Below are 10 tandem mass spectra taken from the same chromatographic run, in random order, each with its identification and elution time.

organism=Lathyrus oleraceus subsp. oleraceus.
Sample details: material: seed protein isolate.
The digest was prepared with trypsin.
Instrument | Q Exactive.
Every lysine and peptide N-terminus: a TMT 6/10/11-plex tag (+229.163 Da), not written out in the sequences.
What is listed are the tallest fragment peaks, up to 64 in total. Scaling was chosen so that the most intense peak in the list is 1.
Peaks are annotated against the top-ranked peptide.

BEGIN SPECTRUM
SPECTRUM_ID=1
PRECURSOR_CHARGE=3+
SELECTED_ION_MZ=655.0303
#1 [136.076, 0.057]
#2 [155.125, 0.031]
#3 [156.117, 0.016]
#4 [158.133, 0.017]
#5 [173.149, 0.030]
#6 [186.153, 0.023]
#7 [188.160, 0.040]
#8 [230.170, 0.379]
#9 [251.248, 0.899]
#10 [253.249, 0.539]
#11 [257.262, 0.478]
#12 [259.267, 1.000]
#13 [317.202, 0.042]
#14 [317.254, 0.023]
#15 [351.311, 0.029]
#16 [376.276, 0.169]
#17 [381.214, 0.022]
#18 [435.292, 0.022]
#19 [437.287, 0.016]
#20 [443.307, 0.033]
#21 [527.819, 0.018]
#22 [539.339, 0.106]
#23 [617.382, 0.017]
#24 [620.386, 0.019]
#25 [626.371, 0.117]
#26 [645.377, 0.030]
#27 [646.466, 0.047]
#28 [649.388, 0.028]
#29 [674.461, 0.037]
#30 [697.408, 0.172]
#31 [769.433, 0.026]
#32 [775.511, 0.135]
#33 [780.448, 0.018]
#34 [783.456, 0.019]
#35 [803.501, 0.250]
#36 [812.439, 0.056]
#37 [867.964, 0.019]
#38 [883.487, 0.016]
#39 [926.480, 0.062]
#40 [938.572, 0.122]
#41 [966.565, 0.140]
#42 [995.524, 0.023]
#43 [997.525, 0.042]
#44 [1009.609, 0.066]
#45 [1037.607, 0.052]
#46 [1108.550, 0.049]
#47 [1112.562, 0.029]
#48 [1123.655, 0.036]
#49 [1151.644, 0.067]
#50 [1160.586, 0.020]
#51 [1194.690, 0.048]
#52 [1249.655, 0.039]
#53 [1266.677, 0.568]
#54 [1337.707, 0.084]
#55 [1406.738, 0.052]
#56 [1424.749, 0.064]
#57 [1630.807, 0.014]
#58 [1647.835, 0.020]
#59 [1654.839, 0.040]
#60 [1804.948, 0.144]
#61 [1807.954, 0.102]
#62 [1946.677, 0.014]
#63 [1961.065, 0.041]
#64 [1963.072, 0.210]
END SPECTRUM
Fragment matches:
mz,ion
376.276,y1+ +K
539.339,y2+ +Y
626.371,y3+ +S
697.408,y4+ +A
812.439,y5+ +D
926.480,y6+ +N
997.525,y7+ +A
1160.586,y8+ +Y
317.202,b1+ +S
674.461,b2+ +K
803.501,b3+ +E
966.565,b4+ +Y
1037.607,b5+ +A
1151.644,b6+ +N
1266.677,b7+ +D
1337.707,b8+ +A
1424.749,b9+ +S
1249.655,b7-NH3+
1406.738,b9-H2O+
646.466,a2+
775.511,a3+
938.572,a4+
1009.609,a5+
1123.655,a6+
1963.072,parent+
136.076,immonium Y
230.170,tag ion
Matches:
- SKEYANDASYK, probability 0.99
tR = 32.7 min

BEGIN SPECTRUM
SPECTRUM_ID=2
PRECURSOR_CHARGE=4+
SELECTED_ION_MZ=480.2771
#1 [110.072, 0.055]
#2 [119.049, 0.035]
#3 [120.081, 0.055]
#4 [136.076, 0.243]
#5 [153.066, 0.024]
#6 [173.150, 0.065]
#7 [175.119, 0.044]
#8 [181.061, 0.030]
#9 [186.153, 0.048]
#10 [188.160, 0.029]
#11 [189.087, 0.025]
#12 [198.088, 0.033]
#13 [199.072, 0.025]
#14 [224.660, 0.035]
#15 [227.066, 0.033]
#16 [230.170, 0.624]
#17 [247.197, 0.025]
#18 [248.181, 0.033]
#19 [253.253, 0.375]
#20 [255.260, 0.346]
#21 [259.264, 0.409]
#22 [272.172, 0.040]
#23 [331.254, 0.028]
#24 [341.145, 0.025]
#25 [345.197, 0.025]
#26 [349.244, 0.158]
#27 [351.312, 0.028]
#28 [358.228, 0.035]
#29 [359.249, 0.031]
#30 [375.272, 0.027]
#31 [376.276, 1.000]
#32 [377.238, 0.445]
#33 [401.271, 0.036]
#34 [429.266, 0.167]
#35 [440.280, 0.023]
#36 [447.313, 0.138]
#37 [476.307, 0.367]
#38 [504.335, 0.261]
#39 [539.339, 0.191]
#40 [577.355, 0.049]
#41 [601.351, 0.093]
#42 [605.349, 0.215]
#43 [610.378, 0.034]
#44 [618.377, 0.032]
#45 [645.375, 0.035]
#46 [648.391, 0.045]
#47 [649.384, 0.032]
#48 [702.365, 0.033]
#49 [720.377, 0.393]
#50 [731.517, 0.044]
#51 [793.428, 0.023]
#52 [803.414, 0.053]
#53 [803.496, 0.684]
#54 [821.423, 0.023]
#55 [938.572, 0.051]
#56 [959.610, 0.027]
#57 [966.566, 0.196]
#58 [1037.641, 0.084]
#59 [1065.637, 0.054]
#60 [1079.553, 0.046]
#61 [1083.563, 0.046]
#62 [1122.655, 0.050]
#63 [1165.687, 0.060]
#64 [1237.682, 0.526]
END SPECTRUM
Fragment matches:
mz,ion
376.276,y1+ +K
539.339,y2+ +Y
610.378,y3+ +A
803.496,b3+ +TKD
966.566,b4+ +Y
1065.637,b5+ +V
1122.655,b6+ +G
1237.682,b7+ +D
359.249,y1-NH3+
938.572,a4+
1037.641,a5+
136.076,immonium Y
230.170,tag ion
Matches:
- TKDYVGDAAYK, probability 0.99
tR = 39.9 min

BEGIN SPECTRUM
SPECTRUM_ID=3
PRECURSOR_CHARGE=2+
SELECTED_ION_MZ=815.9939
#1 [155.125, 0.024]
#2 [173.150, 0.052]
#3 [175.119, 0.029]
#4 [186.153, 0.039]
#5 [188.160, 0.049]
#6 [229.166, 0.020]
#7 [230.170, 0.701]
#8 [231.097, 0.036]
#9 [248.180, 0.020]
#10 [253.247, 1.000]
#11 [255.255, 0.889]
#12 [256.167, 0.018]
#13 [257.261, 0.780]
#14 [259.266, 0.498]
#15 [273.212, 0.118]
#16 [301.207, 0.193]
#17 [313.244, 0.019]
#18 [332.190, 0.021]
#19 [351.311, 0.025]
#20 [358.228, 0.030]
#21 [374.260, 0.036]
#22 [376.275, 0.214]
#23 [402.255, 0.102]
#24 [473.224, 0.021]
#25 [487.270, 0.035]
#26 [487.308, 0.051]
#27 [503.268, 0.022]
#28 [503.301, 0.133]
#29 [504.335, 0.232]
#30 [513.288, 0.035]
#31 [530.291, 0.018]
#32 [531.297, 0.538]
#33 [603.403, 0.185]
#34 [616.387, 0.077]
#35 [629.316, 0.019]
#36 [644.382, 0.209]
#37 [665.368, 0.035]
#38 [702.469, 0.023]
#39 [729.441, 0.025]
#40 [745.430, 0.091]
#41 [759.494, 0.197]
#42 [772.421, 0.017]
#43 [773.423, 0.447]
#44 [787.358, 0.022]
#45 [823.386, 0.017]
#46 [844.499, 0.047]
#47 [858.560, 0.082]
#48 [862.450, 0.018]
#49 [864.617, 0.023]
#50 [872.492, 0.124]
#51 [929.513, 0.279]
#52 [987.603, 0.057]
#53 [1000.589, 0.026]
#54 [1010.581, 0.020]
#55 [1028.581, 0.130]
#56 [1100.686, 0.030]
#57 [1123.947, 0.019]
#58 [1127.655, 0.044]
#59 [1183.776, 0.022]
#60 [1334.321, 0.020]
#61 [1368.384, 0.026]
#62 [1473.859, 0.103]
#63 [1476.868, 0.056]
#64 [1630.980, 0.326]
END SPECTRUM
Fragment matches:
mz,ion
376.275,y1+ +K
504.335,y2+ +Q
603.403,y3+ +V
702.469,y4+ +V
759.494,y5+ +G
858.560,y6+ +V
987.603,y7+ +E
1100.686,y8+ +I
301.207,b1+ +A
402.255,b2+ +T
531.297,b3+ +E
644.382,b4+ +I
773.423,b5+ +E
872.492,b6+ +V
929.513,b7+ +G
1028.581,b8+ +V
1127.655,b9+ +V
487.308,y2-NH3+
513.288,b3-H2O+
1010.581,b8-H2O+
273.212,a1+
374.260,a2+
503.301,a3+
616.387,a4+
745.430,a5+
844.499,a6+
1000.589,a8+
1630.980,parent+
256.167,int VGV
473.224,int TEIE
230.170,tag ion
Matches:
- ATEIEVGVVQK, probability 0.99
tR = 51.9 min

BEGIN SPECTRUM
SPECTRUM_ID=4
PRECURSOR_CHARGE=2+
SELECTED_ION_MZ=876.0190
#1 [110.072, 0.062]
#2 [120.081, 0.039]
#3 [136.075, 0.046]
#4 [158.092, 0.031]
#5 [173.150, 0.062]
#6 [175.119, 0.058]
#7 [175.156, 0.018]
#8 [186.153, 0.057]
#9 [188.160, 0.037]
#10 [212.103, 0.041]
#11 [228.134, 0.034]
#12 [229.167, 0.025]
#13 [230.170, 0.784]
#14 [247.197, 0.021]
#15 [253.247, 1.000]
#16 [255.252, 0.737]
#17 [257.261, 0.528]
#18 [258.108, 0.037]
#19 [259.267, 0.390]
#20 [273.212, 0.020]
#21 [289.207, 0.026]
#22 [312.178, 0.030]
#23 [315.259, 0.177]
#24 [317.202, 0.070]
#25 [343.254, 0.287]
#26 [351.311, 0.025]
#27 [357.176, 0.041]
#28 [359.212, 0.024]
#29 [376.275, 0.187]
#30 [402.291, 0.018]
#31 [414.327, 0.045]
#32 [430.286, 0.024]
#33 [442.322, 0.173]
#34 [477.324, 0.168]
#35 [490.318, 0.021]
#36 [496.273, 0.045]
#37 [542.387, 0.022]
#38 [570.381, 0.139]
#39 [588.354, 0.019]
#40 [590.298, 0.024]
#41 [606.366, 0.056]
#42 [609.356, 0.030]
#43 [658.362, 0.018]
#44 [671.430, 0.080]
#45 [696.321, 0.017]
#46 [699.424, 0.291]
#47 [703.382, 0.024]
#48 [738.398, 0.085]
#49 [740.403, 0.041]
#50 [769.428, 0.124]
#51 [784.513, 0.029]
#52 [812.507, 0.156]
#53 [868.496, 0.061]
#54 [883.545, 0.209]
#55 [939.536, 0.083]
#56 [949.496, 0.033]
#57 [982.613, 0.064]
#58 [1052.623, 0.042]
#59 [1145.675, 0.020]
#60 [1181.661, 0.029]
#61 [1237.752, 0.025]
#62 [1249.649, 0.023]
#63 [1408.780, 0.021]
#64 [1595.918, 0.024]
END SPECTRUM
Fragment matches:
mz,ion
376.275,y1+ +K
477.324,y2+ +T
606.366,y3+ +E
769.428,y4+ +Y
868.496,y5+ +V
939.536,y6+ +A
1052.623,y7+ +I
1181.661,y8+ +E
1408.780,y10+ +VQ
343.254,b1+ +L
442.322,b2+ +V
570.381,b3+ +Q
699.424,b4+ +E
812.507,b5+ +I
883.545,b6+ +A
982.613,b7+ +V
1145.675,b8+ +Y
588.354,y3-H2O+
315.259,a1+
414.327,a2+
542.387,a3+
671.430,a4+
784.513,a5+
357.176,int VQE
136.075,immonium Y
230.170,tag ion
Matches:
- LVQEIAVYETK, probability 0.99
tR = 63.9 min

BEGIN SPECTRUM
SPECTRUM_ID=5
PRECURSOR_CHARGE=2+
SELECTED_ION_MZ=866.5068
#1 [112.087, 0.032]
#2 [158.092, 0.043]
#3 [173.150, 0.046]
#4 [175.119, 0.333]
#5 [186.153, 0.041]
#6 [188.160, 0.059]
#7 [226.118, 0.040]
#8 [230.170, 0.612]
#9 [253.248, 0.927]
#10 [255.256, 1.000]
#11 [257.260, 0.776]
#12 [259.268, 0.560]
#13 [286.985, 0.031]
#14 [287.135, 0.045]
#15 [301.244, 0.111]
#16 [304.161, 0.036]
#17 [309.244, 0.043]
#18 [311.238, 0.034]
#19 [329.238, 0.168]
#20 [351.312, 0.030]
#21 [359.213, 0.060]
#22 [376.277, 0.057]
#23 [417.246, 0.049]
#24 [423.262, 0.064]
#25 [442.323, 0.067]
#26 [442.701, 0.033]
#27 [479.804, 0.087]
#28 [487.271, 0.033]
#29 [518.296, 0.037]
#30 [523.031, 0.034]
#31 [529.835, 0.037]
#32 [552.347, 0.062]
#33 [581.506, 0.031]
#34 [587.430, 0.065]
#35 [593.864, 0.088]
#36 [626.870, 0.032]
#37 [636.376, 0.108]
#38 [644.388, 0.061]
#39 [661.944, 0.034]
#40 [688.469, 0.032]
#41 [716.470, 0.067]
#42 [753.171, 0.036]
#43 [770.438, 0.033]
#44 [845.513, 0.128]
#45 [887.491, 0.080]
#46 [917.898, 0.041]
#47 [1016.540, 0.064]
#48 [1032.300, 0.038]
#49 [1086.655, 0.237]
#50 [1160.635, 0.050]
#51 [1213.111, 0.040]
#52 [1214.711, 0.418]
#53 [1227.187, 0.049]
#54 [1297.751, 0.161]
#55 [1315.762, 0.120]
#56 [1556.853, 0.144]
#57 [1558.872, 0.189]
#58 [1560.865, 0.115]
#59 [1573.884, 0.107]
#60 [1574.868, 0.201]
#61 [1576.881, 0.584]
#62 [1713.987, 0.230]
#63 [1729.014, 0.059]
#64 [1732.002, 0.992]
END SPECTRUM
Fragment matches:
mz,ion
175.119,y1+ +R
304.161,y2+ +E
417.246,y3+ +I
518.296,y4+ +T
887.491,y7+ +LQQ
1016.540,y8+ +E
587.430,b1+ +K
716.470,b2+ +E
845.513,b3+ +E
1086.655,b5+ +LQ
1214.711,b6+ +Q
1315.762,b7+ +T
158.092,y1-NH3+
287.135,y2-NH3+
1297.751,b7-H2O+
770.438,b9-H2O++
688.469,a2+
1732.002,parent+
112.087,immonium R-NH3
230.170,tag ion
Matches:
- KEELQQTIER, probability 0.99
tR = 37.5 min

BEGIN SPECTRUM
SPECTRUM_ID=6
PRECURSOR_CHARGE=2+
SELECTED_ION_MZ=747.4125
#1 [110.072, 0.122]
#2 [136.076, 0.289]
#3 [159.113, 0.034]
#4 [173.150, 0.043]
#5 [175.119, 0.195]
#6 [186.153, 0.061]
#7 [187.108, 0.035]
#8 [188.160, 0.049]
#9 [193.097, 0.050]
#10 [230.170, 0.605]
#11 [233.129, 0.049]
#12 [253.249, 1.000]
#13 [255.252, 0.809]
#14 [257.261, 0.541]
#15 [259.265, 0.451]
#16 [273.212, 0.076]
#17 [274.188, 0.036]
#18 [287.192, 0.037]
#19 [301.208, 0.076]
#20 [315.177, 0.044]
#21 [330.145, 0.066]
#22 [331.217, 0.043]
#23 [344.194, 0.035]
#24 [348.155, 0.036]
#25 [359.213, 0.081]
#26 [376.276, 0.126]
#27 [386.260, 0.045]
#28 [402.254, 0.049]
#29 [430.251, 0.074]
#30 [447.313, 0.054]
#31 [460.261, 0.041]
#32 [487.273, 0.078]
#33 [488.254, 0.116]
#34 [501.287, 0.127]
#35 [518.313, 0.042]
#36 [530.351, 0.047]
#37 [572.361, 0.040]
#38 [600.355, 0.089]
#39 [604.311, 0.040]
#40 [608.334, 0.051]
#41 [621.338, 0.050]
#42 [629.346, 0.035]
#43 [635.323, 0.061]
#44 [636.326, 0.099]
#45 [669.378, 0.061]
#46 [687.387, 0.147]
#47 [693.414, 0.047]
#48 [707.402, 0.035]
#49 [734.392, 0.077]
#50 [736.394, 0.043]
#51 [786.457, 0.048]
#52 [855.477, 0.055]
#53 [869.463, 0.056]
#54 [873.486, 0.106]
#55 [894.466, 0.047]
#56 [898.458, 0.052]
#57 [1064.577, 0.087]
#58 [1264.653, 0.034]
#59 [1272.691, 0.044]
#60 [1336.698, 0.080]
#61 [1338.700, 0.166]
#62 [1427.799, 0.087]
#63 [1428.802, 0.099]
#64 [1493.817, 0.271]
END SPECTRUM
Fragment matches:
mz,ion
175.119,y1+ +R
274.188,y2+ +V
621.338,y5+ +PYS
894.466,y8+ +SVS
1064.577,y10+ +GI
301.208,b1+ +A
430.251,b2+ +E
487.273,b3+ +G
600.355,b4+ +I
687.387,b5+ +S
786.457,b6+ +V
873.486,b7+ +S
344.194,y3-NH3+
604.311,y5-NH3+
669.378,b5-H2O+
855.477,b7-H2O+
273.212,a1+
402.254,a2+
572.361,a4+
1493.817,parent+
330.145,int SPY-H2O
348.155,int SPY
136.076,immonium Y
230.170,tag ion
Matches:
- AEGISVSPYSVR, probability 0.99
tR = 46.7 min

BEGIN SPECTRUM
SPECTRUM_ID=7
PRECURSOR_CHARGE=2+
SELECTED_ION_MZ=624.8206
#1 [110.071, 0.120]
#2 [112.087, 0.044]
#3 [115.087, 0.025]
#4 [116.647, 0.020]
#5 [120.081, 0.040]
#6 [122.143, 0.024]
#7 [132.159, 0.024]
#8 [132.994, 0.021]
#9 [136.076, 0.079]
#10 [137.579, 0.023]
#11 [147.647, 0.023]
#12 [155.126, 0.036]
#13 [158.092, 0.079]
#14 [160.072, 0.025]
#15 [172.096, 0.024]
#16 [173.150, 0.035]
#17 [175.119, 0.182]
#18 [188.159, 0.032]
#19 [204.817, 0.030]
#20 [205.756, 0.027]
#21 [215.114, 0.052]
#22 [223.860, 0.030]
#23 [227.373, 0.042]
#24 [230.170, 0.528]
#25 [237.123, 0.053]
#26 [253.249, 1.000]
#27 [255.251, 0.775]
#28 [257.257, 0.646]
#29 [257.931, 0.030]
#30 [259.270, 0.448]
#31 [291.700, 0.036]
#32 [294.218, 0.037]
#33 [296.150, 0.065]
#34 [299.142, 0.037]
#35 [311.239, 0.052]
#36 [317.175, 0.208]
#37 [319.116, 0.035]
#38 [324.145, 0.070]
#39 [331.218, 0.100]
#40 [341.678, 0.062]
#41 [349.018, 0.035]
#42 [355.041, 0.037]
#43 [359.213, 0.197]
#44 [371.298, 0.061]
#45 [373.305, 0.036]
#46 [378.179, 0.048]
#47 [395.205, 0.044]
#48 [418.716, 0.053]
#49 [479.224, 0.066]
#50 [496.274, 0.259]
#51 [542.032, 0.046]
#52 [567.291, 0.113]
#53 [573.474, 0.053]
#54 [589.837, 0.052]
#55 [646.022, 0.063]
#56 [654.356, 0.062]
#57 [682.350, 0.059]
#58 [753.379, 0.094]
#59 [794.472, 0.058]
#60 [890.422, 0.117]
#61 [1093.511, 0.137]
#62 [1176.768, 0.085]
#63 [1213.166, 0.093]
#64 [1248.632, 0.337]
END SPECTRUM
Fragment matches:
mz,ion
175.119,y1+ +R
395.205,y3+ +YG
567.291,y5+ +AT
890.422,y7+ +HW
359.213,b1+ +E
496.274,b2+ +H
682.350,b3+ +W
753.379,b4+ +A
158.092,y1-NH3+
215.114,y2-NH3+
378.179,y3-NH3+
479.224,y4-NH3+
418.716,b5-H2O++
331.218,a1+
654.356,a3+
1248.632,parent+
110.071,immonium H
112.087,immonium R-NH3
136.076,immonium Y
230.170,tag ion
Matches:
- EHWATYGR, probability 0.99
tR = 25.3 min

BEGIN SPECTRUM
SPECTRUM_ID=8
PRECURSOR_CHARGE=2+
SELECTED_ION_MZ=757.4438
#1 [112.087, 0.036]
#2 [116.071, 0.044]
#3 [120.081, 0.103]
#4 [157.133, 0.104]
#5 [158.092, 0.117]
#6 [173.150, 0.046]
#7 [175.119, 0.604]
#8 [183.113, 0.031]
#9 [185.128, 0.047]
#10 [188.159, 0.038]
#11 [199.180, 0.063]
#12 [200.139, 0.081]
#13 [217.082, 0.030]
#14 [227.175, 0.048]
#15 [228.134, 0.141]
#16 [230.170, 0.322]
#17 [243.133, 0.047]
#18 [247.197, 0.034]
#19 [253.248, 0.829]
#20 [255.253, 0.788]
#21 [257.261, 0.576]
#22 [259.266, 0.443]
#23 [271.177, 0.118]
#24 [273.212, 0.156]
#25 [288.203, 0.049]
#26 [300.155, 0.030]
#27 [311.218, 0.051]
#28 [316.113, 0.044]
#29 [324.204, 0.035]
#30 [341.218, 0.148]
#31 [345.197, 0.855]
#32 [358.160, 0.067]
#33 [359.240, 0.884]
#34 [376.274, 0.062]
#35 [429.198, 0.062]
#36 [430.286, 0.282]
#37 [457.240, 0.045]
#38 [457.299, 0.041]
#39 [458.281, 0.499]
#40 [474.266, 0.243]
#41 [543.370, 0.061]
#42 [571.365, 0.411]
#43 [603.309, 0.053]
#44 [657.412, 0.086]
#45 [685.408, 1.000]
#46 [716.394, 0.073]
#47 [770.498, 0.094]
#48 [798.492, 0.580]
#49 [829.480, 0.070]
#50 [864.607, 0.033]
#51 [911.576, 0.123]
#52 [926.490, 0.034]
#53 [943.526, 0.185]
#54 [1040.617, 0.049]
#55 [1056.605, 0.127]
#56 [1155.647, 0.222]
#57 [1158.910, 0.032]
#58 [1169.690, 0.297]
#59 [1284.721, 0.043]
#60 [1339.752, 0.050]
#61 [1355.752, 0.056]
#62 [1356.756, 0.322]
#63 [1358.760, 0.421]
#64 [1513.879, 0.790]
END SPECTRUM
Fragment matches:
mz,ion
175.119,y1+ +R
288.203,y2+ +I
359.240,y3+ +A
474.266,y4+ +D
603.309,y5+ +E
716.394,y6+ +L
829.480,y7+ +I
943.526,y8+ +N
1056.605,y9+ +I
1169.690,y10+ +L
345.197,b1+ +D
458.281,b2+ +L
571.365,b3+ +I
685.408,b4+ +N
798.492,b5+ +I
911.576,b6+ +L
1040.617,b7+ +E
1155.647,b8+ +D
158.092,y1-NH3+
271.177,y2-NH3+
457.240,y4-NH3+
926.490,y8-NH3+
430.286,a2+
543.370,a3+
657.412,a4+
770.498,a5+
1513.879,parent+
157.133,int AI-CO
185.128,int AI
199.180,int LI-CO
200.139,int IN-CO
227.175,int LI
228.134,int IN
243.133,int LE
300.155,int DAI
316.113,int EDA
341.218,int LIN
358.160,int LED
429.198,int LEDA
112.087,immonium R-NH3
230.170,tag ion
Matches:
- DLINILEDAIR, probability 0.99
tR = 89.3 min

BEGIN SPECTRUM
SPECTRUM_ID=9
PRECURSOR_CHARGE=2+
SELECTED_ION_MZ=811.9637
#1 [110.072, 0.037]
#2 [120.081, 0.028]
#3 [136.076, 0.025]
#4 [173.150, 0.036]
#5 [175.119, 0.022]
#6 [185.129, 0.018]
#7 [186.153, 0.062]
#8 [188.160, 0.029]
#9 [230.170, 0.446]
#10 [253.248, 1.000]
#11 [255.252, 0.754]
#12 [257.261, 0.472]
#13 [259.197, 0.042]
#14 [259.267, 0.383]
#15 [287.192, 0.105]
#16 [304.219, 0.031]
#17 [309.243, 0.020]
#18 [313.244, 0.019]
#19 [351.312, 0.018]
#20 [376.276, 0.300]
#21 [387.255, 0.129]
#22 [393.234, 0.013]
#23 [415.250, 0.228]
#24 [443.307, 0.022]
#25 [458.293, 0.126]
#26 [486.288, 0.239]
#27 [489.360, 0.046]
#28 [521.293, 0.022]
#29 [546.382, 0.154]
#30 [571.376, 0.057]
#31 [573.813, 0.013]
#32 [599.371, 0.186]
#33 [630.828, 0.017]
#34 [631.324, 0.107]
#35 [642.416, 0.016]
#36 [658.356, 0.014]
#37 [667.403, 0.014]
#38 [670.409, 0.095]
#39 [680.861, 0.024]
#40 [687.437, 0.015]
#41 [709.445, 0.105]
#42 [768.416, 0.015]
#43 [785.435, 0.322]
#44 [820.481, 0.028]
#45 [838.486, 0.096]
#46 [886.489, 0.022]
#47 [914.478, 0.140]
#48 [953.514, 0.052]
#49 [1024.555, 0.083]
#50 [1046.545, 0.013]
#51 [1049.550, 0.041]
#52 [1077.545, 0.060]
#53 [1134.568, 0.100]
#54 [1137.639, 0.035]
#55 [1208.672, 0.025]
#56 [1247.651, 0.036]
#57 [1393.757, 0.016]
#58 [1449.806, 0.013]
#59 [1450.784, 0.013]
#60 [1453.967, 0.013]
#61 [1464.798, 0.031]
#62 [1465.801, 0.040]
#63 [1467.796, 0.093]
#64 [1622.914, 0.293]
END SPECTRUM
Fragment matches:
mz,ion
376.276,y1+ +K
489.360,y2+ +I
546.382,y3+ +G
709.445,y4+ +Y
838.486,y5+ +E
953.514,y6+ +D
1024.555,y7+ +A
1137.639,y8+ +L
1208.672,y9+ +A
287.192,b1+ +G
415.250,b2+ +Q
486.288,b3+ +A
599.371,b4+ +L
670.409,b5+ +A
785.435,b6+ +D
914.478,b7+ +E
1077.545,b8+ +Y
1134.568,b9+ +G
1247.651,b10+ +I
820.481,y5-H2O+
768.416,b6-NH3+
259.197,a1+
387.255,a2+
458.293,a3+
571.376,a4+
642.416,a5+
886.489,a7+
1049.550,a8+
1622.914,parent+
136.076,immonium Y
230.170,tag ion
Matches:
- GQALADEYGIK, probability 0.99
tR = 48.8 min

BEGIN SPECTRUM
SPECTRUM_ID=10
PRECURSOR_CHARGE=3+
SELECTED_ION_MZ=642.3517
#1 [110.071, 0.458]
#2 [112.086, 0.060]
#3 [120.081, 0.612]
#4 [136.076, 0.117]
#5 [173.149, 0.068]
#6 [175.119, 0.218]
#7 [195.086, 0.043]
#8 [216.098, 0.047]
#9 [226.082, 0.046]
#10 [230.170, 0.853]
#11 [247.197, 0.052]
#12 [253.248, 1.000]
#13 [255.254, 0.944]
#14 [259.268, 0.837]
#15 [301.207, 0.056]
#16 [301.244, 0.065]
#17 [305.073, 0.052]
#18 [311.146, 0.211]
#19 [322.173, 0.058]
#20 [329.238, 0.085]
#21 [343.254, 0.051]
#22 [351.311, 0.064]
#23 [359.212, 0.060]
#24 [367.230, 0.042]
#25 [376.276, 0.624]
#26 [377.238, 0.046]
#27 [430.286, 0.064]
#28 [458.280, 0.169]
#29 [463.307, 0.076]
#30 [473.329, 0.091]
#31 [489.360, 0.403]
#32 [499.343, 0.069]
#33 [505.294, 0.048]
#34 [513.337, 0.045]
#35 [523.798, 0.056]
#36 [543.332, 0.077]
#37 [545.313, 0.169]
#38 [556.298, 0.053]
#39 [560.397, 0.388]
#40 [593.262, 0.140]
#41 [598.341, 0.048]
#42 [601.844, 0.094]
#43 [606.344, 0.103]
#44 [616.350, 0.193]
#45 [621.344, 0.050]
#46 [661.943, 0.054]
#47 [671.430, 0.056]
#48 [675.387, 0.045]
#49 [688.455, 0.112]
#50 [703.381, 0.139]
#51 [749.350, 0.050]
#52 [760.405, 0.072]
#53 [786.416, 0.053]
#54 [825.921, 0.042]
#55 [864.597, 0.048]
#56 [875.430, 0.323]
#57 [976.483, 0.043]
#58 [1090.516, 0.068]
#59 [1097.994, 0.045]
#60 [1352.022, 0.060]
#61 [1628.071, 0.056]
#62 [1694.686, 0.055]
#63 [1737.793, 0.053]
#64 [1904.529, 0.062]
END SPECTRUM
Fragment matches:
mz,ion
376.276,y1+ +K
489.360,y2+ +L
560.397,y3+ +A
688.455,y4+ +Q
329.238,b1+ +V
458.280,b2+ +E
545.313,b3+ +S
616.350,b4+ +A
703.381,b5+ +S
760.405,b6+ +G
875.430,b7+ +D
976.483,b8+ +T
1090.516,b9+ +N
671.430,y4-NH3+
598.341,b4-H2O+
301.244,a1+
430.286,a2+
675.387,a5+
216.098,int ASG
120.081,immonium F
230.170,tag ion
Matches:
- VESASGDTNFQALK, probability 0.99
tR = 51.1 min